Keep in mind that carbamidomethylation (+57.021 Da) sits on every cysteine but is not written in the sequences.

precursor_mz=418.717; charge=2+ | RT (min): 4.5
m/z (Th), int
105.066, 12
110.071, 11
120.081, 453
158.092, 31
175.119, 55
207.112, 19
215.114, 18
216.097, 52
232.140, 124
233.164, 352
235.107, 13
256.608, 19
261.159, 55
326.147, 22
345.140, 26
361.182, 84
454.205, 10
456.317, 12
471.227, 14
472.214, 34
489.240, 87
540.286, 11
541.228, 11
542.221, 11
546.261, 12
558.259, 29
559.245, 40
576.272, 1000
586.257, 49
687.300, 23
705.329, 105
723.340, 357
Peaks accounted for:
m/z 175.119: y1 +R
m/z 489.240: y4 +DAQ
m/z 576.272: y5 +S
m/z 723.340: y6 +F
m/z 261.159: b2 +LF
m/z 158.092: y1-17
m/z 471.227: y4-18
m/z 472.214: y4-17
m/z 558.259: y5-18
m/z 559.245: y5-17
m/z 705.329: y6-18
m/z 233.164: a2
m/z 207.112: int(FS-28)
m/z 235.107: int(FS)
m/z 120.081: imm F
Shortlist:
1) LFSDAQR (prob. 45%)
2) IFSDAQR (prob. 45%)

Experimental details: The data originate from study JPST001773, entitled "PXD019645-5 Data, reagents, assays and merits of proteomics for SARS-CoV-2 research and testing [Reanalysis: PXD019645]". Proteins were subjected to digestion with trypsin. Instrument: Orbitrap Fusion Lumos.